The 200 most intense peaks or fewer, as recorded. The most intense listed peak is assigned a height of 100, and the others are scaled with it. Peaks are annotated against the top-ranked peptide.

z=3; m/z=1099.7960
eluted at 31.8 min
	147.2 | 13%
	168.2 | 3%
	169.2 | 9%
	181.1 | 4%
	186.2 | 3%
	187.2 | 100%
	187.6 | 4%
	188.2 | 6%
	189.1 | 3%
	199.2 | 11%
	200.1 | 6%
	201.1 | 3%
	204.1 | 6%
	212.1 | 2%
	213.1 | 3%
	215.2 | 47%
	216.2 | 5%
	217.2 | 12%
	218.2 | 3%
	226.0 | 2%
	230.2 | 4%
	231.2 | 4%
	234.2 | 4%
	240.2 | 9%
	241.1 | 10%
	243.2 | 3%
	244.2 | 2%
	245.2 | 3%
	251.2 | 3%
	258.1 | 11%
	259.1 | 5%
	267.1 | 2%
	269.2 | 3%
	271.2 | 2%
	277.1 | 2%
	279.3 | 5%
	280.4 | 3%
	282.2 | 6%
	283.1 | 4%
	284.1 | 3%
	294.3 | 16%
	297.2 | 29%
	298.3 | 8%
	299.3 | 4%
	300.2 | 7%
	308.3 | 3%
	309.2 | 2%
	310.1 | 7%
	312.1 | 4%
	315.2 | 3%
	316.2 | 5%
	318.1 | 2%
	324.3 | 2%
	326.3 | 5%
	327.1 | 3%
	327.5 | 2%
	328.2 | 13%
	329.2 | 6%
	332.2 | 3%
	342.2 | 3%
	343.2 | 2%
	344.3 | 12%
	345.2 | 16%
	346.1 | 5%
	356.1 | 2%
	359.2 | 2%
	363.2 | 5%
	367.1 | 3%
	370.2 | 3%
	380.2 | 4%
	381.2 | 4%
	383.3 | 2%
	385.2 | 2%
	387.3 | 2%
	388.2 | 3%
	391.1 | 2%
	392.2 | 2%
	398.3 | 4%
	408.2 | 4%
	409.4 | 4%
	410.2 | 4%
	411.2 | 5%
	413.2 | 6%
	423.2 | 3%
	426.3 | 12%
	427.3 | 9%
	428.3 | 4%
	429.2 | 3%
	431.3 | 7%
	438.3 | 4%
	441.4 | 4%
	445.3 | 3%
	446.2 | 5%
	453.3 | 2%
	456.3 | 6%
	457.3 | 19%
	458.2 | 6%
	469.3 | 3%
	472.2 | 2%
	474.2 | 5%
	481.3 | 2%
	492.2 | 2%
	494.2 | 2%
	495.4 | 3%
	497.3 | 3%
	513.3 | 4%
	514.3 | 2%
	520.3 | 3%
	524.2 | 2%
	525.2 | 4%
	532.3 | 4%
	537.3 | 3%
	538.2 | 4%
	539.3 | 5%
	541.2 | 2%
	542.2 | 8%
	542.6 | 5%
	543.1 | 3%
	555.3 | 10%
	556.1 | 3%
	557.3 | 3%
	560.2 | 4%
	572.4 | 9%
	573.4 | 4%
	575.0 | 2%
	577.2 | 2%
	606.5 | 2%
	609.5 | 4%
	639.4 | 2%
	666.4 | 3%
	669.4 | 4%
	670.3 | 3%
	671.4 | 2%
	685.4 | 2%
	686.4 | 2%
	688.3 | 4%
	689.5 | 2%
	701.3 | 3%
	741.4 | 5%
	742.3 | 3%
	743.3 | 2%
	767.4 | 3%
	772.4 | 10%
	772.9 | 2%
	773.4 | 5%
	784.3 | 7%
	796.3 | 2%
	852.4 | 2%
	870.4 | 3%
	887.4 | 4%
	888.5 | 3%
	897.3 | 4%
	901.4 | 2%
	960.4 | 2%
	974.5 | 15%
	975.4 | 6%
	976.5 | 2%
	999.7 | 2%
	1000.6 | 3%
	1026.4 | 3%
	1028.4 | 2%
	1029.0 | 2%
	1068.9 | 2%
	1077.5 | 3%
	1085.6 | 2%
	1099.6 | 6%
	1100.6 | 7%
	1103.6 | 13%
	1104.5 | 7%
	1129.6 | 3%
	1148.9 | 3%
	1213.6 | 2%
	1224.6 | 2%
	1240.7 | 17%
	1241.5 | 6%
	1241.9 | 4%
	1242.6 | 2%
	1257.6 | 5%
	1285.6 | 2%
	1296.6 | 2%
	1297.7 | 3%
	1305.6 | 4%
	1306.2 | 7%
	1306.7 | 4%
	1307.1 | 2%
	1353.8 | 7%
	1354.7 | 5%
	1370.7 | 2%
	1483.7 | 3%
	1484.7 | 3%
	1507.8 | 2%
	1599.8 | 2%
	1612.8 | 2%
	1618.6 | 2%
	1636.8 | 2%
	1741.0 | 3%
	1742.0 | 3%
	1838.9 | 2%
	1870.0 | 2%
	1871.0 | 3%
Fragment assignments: 147.2 is y1, 187.2 is a2, 215.2 is b2, 294.3 is y2, 316.2 is a3, 326.3 is b3-H2O, 344.3 is b3, 413.2 is b4-H2O, 431.3 is b4, 457.3 is y3, 458.2 is y3 M+1, 542.2 is b5-H2O, 555.3 is y4-NH3, 556.1 is y4-NH3 M+1, 572.4 is y4, 573.4 is y4 M+1, 688.3 is b6, 689.5 is b6 M+1, 701.3 is y5, 772.4 is y6, 887.4 is y7, 888.5 is y7 M+1, 974.5 is y8, 975.4 is y8 M+1, 1103.6 is y9, 1104.5 is y9 M+1, 1240.7 is y10, 1241.5 is y10 M+1, 1305.6 is y22(2+)
Best hit: TIESEQPAQEEGEEEEELHESDAEDYFK
Match probability: 99%
PTMs: none; Mass error: +0.6 ppm; Share of listed intensity explained: 35%; Bonds covered: 14 of 27; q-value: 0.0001; Taxon: Apis mellifera

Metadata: The sample was sourced from Apis mellifera. The sample: material: hemocytes; extract: cell-surface tryptic shaving peptides. Cleaved with trypsin. Acquisition: HCD on Orbitrap Exploris 240. Fragment tolerance: 0.5 m/z.